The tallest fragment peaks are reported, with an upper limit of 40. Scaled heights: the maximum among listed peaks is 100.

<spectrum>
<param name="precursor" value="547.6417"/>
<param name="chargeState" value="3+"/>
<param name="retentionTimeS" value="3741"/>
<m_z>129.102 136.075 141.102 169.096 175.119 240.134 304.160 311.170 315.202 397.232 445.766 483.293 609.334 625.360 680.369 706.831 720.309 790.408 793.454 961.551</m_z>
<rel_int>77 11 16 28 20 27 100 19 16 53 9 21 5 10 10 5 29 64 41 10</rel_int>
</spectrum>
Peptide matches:
#1 VAGAAPAAAPAPAAAPAPAK (probable, 90%)
Chemical formula: C74H121N21O21
Precursor error: -0.8 ppm
Cleavages seen: 6 of 19
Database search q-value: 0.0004
Source protein: Acetyltransferase component of pyruvate dehydrogenase complex (aceF, Q88QZ6)
Location: 192-211
Species: Pseudomonas putida
Order not fixed by the main ion series: V1-A8, P10-A11, P12-A13, P16-A17, P18-K20
Fragment matches: 129.102 y1-H2O, 397.232 y9 2+, 793.454 y9, 240.134 int(AAP), 483.293 y5, 311.170 int(AAPA), 315.202 y3, 961.551 y11, 680.369 b9, 625.360 y7, 609.334 b8

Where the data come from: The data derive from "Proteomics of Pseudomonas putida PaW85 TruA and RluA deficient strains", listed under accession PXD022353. The origin of the sample is Pseudomonas putida KT2440. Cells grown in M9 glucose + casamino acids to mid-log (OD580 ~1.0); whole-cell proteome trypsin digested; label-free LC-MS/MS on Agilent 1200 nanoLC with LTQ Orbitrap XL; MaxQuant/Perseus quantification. Conditions of this sample: strain: PaW85 (KT2440 isogenic); material: whole cells; genotype: wild type; medium: M9 glucose + casamino acids; time: mid-log phase. The proteins underwent trypsin digestion. Measurements were performed with LTQ Orbitrap XL as the instrument.